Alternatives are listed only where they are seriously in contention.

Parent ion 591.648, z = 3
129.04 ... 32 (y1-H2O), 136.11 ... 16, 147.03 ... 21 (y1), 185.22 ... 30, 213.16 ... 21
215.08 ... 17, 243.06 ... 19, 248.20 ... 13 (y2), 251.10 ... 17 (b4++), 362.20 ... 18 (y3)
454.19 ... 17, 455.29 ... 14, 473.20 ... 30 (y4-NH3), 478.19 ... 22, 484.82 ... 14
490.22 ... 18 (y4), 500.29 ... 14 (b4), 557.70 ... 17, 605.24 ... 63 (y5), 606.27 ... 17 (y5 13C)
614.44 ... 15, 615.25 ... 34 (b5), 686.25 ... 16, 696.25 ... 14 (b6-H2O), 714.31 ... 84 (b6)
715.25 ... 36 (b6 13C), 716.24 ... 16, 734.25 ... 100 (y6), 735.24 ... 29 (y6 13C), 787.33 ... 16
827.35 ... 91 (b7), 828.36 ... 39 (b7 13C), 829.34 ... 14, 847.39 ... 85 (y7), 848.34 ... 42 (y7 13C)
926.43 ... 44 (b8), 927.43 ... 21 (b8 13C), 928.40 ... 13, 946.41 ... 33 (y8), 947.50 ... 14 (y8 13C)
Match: KLEEDVLVLEDQNTK (near certain)
Modified residues: none; Matched intensity: 77%; Backbone bonds with an ion: 11 of 14; Precursor neutral mass: 1771.922 Da; Order not fixed by the main ion series: K1-E4

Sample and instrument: The sample comes from Xenopus laevis. Recorded for this sample: material: egg extract; extract: biotinylated H3.3 N-terminal tail peptide pull-down, streptavidin beads. enzyme=trypsin. Instrument = Orbitrap Fusion; fragmentation = HCD. MS2 resolution: low (0.5 m/z tolerance).